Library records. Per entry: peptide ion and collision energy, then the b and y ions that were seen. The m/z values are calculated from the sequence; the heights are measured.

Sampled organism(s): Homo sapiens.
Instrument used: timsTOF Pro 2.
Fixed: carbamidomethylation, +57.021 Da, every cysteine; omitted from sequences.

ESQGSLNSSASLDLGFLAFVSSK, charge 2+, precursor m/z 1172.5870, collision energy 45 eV
638.3508 100% y6
1383.7518 62% y13
751.4349 57% y7
803.3530 57% b8
955.5247 55% y9
1048.4541 35% b11
890.3850 30% b9
1068.6088 26% y10

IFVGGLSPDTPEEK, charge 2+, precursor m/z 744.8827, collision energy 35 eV
261.1598 100% b2
1015.4942 95% y9
815.3781 91% y7
603.2985 90% y5
587.3552 89% b6
474.2711 88% b5
502.2508 82% y4
674.3872 66% b7
360.2282 62% b3
987.5146 62% b10
1072.5157 57% y10
1228.6056 49% y12
1129.5371 47% y11
902.4102 47% y8
886.4669 27% b9

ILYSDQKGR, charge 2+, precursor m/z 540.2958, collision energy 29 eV
690.3529 100% y6
966.5003 93% y8
853.4163 61% y7
390.2387 56% b3
227.1754 48% b2
592.2977 34% b5
720.3563 21% b6

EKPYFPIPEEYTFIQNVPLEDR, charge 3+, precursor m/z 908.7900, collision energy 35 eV
925.4520 100% y15^2
728.3937 77% y6
629.3253 74% y5
941.9667 70% b15^2
666.3513 63% y11^2
542.2933 48% y9^2
1048.5223 46% b17^2
697.3373 41% b11^2
998.9882 39% b16^2
970.4952 31% y8
551.2844 30% b9^2
1030.5204 29% y17^2
842.4366 28% y7
665.3293 26% b5

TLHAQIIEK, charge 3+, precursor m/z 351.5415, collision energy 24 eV
476.2847 100% y8^2
276.1505 43% b5^2
389.2345 40% b7^2
423.2350 32% b4
389.2395 27% y3
276.1554 22% y2
551.2936 21% b5

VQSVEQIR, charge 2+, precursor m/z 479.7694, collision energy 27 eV
731.4046 100% y6
416.2616 27% y3
288.2030 26% y2
228.1343 26% b2
545.3042 23% y4
644.3726 21% y5
859.4632 14% y7

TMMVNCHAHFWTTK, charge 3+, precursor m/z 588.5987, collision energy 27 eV
766.3503 100% y12^2
708.2939 36% b11^2
651.2958 33% y10^2
700.8300 31% y11^2
890.4519 29% y7
809.3416 28% b13^2
349.2082 26% y3
364.1359 25% b3
819.4148 25% y6
831.8705 24% y13^2
437.6721 22% b7^2
535.2875 20% y4
682.3559 19% y5
1027.5109 18% y8
577.2473 14% b5
1187.5415 14% y9
594.2744 11% y9^2

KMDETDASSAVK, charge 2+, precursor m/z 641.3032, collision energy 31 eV
677.3464 100% y7
1022.4637 82% y10
562.3195 79% y6
404.2504 77% y4
791.3240 77% b7
778.3941 67% y8
605.2599 60% b5
720.2869 54% b6
965.3881 46% b9
1135.4935 35% b11
907.4367 34% y9
1153.5042 32% y11
1036.4252 29% b10

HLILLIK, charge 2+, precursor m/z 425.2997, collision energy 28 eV
364.2343 100% b3
712.5331 77% y6
373.2809 73% y3
477.3184 65% b4
590.4025 59% b5
703.4865 55% b6
599.4490 42% y5

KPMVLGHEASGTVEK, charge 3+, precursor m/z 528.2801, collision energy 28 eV
613.8224 100% y12^2
564.2882 94% y11^2
679.3427 92% y13^2
554.2844 82% b11^2
604.8082 82% b12^2
375.2238 72% y3
727.8690 71% y14^2
533.2930 56% y5
382.2178 51% b7^2
691.3621 48% y7
718.8638 48% b14^2
763.4283 41% b7
620.3250 39% y6
1014.4850 37% y10
626.3694 34% b6
1127.5691 27% y11
820.4047 15% y8
1357.6780 6% y13